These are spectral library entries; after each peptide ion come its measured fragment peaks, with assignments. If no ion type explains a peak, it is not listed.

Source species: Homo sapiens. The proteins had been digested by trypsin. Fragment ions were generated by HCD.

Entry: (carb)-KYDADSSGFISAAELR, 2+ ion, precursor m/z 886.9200
	(120.081, 14) "F immonium"
	(136.075, 69) "Y immonium"
	(158.092, 12) "y1-NH3"
	(172.107, 34) "b1"
	(175.118, 133) "y1"
	(187.071, 12) "DA internal"
	(271.174, 33) "y2-NH3"
	(279.097, 76) "YD internal"
	(288.202, 362) "y2"
	(307.174, 40) "a2"
	(317.160, 68) "b2-H2O"
	(318.143, 47) "b2-NH3"
	(335.171, 68) "b2"
	(350.132, 38) "YDA internal"
	(417.244, 95) "y3"
	(433.169, 210) "b3-NH3"
	(488.281, 167) "y4"
	(504.208, 99) "b4-NH3"
	(521.234, 57) "b4"
	(559.317, 145) "y5"
	(618.248, 14) "b5-H2O"
	(619.232, 180) "b5-NH3"
	(636.259, 92) "b5"
	(646.349, 608) "y6"
	(706.266, 47) "b6-NH3"
	(723.299, 16) "b6"
	(759.432, 311) "y7"
	(801.374, 13) "y15^2+"
	(810.326, 14) "b7"
	(878.411, 999) "p-NH3^2+"
	(906.500, 171) "y8"
	(963.522, 527) "y9"
	(1032.551, 12) "y10-H2O"
	(1050.553, 478) "y10"
	(1110.459, 30) "b10-NH3"
	(1119.578, 43) "y11-H2O"
	(1127.496, 17) "b10"
	(1137.587, 758) "y11"
	(1234.595, 37) "y12-H2O"
	(1252.611, 486) "y12"
	(1323.648, 370) "y13"
	(1438.677, 405) "y14"
	(1485.652, 13) "b14"
	(1601.744, 221) "y15"
Match confidence: secure